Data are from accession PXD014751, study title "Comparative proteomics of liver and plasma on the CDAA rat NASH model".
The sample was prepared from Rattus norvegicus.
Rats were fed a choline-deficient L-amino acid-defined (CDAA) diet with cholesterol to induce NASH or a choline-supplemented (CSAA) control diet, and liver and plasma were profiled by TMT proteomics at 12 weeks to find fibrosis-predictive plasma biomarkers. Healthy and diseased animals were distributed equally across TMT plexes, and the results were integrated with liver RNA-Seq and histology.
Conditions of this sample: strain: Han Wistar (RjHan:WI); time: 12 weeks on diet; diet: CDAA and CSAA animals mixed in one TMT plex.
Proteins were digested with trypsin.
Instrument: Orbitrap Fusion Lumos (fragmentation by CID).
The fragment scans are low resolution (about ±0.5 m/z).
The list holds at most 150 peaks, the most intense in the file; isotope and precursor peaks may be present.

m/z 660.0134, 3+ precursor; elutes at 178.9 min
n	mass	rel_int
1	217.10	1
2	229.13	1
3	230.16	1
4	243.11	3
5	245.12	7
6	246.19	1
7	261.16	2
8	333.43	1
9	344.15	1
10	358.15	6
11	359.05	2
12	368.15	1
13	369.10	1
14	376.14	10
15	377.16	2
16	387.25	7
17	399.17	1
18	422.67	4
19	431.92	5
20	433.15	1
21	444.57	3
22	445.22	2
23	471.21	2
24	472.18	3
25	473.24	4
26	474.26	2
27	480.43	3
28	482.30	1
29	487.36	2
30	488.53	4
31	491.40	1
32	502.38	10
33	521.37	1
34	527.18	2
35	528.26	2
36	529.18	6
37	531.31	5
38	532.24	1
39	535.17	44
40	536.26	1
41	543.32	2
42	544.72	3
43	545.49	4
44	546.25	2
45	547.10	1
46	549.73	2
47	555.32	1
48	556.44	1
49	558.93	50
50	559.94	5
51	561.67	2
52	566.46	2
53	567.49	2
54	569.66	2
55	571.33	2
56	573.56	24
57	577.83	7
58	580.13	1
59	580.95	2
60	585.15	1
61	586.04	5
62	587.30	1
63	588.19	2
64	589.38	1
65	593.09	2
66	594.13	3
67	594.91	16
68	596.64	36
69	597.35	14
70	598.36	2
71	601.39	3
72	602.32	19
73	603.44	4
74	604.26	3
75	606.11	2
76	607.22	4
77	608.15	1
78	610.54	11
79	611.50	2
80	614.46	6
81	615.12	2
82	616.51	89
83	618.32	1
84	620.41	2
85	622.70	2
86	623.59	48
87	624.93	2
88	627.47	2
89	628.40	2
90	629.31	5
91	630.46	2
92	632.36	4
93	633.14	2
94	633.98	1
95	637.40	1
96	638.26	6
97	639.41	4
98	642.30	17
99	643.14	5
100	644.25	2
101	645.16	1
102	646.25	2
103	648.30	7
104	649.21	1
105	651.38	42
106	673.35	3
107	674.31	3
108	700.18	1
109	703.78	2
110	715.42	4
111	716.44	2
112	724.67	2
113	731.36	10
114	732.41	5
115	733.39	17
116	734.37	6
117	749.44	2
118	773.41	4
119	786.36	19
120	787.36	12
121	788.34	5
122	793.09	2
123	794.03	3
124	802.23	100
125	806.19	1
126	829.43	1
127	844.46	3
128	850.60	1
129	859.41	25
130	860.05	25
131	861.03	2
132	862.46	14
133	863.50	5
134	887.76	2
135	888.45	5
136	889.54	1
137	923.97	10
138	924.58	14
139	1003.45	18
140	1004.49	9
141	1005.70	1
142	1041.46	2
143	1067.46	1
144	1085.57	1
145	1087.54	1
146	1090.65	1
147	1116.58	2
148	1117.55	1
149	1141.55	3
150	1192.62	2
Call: [+229.1629]-SDVELDDLEK[+229.1629]DEL
P(correct): 99%
Modified residues: a TMT 6/10/11-plex tag on the N-terminus and a TMT 6/10/11-plex tag on K10; Calculated monoisotopic mass: 1977.0196 Da; Precursor mass error: -0.6 ppm; Precursor neutral mass: 1977.018 Da
Marked peaks: 802.23: b10++ | 558.93: b8++ | 623.59: b9++ | 859.41: b11++ | 1003.45: b7 | 642.30: b4-H2O | 733.39: y4 | 862.46: y5 | 923.97: b12++ | 502.38: b7++ | 376.14: y3 | 1004.49: b7 isotope | 734.37: y4 isotope | 888.45: b6 | 643.14: b4-H2O isotope | 531.31: b3 | 863.50: y5 isotope | 773.41: b5 | 243.11: y2-H2O | 844.46: y5-H2O | 1116.58: b8 | 377.16: y3 isotope | 889.54: b6 isotope | 532.24: b3 isotope | 1117.55: b8 isotope